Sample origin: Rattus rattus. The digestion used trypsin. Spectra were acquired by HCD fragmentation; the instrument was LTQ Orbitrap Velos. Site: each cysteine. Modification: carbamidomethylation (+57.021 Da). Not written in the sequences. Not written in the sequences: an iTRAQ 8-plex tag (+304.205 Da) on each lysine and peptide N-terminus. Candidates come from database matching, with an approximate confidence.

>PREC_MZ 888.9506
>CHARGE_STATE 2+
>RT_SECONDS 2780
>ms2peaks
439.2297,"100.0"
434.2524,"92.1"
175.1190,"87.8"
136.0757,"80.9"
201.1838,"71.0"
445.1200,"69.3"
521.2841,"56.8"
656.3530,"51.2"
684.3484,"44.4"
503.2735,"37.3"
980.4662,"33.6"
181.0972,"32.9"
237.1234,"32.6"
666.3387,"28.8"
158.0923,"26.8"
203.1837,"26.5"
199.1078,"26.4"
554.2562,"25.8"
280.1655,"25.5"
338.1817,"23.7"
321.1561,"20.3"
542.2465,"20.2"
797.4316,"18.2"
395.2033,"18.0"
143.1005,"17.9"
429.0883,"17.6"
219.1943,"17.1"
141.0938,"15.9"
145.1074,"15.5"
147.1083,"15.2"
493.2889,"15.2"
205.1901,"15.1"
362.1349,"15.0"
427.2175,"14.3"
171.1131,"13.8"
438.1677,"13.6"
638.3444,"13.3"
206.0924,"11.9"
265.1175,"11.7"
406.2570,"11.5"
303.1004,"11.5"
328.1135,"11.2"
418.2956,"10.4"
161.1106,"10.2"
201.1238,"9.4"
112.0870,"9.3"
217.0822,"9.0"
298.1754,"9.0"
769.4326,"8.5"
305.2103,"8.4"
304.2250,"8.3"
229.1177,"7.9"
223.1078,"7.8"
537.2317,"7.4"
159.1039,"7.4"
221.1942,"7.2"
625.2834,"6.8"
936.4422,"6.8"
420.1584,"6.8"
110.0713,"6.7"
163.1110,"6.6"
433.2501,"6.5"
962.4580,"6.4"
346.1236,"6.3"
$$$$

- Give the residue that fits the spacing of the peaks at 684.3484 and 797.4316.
  The gap equals 113.0832 and corresponds to leucine or isoleucine (L/I), which has a residue mass of 113.0841.

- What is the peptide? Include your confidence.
  ESYIPTVEDTYR
Reliability: 0.99
Alternatives: none found

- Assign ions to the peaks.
  y1 175.1190, y2 338.1817, y3 439.2297, y4 554.2562, y8 980.4662, b1 434.2524, b2 521.2841, b3 684.3484, b4 797.4316, y1-NH3 158.0923, y2-NH3 321.1561, y4-NH3 537.2317, y8-H2O 962.4580, b2-H2O 503.2735, b3-H2O 666.3387, a1 406.2570, a2 493.2889, a3 656.3530, a4 769.4326, internal PT-CO 171.1131, internal PT-H2O 181.0972, internal PT 199.1078, internal TV 201.1238, internal DT 217.0822, internal VE 229.1177, internal TY-CO 237.1234, internal TY 265.1175, internal PTV-H2O 280.1655, internal PTV 298.1754, internal EDT-H2O 328.1135, internal EDT 346.1236, internal PTVE 427.2175, internal PTVED 542.2465, immonium R-NH3 112.0870, immonium Y 136.0757, cleaved tag 305.2103

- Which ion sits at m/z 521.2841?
  At m/z 521.2841: b2, corresponding to the first 2 residues (ES), charge 1+.

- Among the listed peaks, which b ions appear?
  b1, b2, b3 and b4.

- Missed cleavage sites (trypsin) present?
  Count: 0.